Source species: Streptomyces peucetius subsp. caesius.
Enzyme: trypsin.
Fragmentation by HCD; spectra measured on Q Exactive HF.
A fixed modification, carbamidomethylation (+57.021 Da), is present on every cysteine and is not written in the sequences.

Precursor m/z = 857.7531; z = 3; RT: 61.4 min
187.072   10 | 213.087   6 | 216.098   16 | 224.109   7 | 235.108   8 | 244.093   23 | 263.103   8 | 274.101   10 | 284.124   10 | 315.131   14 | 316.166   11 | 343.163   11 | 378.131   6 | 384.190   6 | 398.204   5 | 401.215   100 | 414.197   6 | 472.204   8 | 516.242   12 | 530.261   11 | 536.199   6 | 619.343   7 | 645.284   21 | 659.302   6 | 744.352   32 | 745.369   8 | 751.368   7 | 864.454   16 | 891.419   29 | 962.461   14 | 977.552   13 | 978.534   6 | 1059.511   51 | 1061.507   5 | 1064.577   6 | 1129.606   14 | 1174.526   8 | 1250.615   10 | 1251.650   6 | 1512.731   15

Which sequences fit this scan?
1) GEQVVTHLLSADFDPAFVEDPER | 0.99

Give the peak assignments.
  401.215 y3
  1059.511 y9
  744.352 y6
  891.419 y7
  645.284 y5
  864.454 b8
  1512.731 b14
  962.461 y8
  315.131 b3
  977.552 b9
  516.242 y4
  530.261 y9++
  316.166 internal PAF
  274.101 internal SAD
  284.124 internal DPA
  187.072 b2
  1174.526 y10
  235.108 internal DF-CO
  263.103 internal DF
  751.368 b7
  213.087 internal DP
  378.131 internal DFD
  384.190 y3-NH3
  414.197 b4
  1064.577 b10
  659.302 internal PAFVED

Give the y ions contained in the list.
y3, y4, y5, y6, y7, y8, y9 and y10.

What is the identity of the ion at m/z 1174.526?
m/z 1174.526 is due to y10, that is, the last 10 residues (DPAFVEDPER), charge 1+.

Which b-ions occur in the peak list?
b2, b3, b4, b7, b8, b9, b10 and b14.

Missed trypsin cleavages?
There are none.